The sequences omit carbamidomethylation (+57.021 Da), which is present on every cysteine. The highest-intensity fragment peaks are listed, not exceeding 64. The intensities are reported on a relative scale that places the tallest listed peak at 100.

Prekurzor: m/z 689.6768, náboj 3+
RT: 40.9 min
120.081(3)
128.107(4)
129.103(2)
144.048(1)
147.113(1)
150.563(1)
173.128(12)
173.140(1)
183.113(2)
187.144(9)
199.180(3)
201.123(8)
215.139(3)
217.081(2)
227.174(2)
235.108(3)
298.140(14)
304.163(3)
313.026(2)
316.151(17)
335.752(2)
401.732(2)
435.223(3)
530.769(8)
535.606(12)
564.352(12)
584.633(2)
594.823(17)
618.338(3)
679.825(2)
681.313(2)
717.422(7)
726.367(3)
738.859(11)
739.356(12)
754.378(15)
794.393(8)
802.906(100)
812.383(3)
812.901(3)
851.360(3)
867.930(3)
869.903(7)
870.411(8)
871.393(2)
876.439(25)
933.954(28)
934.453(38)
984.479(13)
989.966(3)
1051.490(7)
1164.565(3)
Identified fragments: y1+ +K = 147.113; y6+ = 717.422; y10++ = 594.823; y13++ +GFD = 754.378; y14++ +P = 802.906; y15++ +F = 876.439; y15+++ = 584.633; y16++ +D = 933.954; y17++ +T = 984.479; b2+ +VT = 201.123; b3+ +D = 316.151; y1-H2O+ = 129.103; y14-NH3++ = 794.393; y15-NH3++ = 867.930; b2-H2O+ = 183.113; b3-H2O+ = 298.140; a2+ = 173.128; internal TL-CO = 187.144; internal TL = 215.139; internal TD = 217.081; imm(F) = 120.081; y16++ 13C = 934.453
Peptide: VTDFPGFDERADAETLRK
Chance of being right: 90%
Mods: none | Explained intensity: 72% | Backbone bonds with an ion: 8 of 17 | Protein's organism: Homo sapiens | Neutral mass: 2066.009 Da | Order taken from the database: G6-D8, E9-D12, A13-R17

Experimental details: Organism: Homo sapiens. Precursors were fragmented using HCD.